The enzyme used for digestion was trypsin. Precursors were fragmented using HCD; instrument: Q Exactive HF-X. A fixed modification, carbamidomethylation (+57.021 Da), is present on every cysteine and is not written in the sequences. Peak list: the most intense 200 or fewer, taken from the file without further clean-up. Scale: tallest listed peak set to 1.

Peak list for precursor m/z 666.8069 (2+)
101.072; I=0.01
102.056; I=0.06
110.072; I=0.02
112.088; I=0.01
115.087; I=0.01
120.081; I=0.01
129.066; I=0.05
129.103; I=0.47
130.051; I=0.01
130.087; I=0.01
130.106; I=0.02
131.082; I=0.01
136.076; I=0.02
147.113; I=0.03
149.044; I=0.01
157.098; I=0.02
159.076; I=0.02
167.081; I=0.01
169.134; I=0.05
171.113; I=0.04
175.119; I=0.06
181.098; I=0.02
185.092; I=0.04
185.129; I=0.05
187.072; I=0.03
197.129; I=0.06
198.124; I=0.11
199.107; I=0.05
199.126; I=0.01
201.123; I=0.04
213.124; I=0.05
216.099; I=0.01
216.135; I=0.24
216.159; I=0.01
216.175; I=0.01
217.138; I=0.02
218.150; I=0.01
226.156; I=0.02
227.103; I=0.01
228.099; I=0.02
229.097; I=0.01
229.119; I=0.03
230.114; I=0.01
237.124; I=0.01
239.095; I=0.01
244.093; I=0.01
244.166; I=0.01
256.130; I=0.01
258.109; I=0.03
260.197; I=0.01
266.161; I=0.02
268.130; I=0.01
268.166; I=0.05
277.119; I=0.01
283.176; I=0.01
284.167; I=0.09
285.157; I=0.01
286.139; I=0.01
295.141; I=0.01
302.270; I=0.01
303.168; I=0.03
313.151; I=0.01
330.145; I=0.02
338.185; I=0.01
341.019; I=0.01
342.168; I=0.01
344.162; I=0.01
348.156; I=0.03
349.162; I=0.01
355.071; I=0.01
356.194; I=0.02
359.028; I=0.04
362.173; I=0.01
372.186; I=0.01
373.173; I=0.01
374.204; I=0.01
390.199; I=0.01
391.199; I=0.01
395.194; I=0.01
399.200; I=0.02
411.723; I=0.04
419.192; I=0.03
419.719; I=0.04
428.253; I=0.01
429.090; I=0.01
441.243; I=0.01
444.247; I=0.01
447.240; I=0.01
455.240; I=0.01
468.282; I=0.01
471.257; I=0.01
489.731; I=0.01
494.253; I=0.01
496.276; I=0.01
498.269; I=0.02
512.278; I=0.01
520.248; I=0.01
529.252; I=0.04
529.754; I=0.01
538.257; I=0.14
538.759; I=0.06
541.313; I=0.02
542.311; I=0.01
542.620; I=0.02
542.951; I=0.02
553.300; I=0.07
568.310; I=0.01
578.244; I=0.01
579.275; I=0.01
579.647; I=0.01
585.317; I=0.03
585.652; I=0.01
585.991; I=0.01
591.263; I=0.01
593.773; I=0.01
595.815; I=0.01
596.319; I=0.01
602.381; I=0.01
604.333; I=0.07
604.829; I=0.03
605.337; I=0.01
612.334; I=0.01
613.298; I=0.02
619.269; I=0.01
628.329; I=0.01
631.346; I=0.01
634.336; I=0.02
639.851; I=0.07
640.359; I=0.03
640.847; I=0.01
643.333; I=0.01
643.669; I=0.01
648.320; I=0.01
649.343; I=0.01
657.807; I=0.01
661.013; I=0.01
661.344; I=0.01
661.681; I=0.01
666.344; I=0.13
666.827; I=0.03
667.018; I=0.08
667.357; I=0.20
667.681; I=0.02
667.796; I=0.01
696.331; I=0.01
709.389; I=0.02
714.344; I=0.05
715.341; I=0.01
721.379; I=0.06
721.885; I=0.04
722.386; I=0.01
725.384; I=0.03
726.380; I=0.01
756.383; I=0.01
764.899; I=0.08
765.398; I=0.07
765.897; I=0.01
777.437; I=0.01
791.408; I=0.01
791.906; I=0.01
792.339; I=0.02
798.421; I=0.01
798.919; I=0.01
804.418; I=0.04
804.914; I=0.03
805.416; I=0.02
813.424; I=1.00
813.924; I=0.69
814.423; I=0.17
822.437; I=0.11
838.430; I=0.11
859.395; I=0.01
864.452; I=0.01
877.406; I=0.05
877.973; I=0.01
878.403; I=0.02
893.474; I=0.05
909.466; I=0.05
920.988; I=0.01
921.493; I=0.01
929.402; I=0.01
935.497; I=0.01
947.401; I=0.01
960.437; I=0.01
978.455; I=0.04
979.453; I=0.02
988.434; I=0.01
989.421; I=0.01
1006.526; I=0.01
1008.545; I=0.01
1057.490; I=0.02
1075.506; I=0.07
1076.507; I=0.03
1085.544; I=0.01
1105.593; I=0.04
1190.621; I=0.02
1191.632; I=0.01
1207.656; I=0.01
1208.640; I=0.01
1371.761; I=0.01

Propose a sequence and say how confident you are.
AGEPTYTDVDHK, 99%

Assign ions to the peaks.
a2 (101.07), imm. E (102.06), imm. H (110.07), b2 (129.07), y1-H2O (129.10), y1-NH3 (130.09), y1-H2O isotope (130.11), imm. Y (136.08), y1 (147.11), a3 (230.11), b3 (258.11), y2-H2O (266.16), y3 (399.20), y8++ (489.73), y4 (498.27), y9-H2O++ (529.25), y9-H2O++ isotope (529.75), y9++ (538.26), y9++ isotope (538.76), y10-H2O++ (593.77), y5 (613.30), b6 (619.27), p-H2O++ (657.81), y6-H2O (696.33), y6 (714.34), y6 isotope (715.34), y7-H2O (859.40), y7 (877.41), y7 isotope (878.40), y8-H2O (960.44), y8 (978.46), y8 isotope (979.45), y9-H2O (1057.49), y9 (1075.51), y9 isotope (1076.51)

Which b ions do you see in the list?
b2, b3 and b6.

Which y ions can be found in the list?
y1, y3, y4, y5, y6, y7, y8 and y9.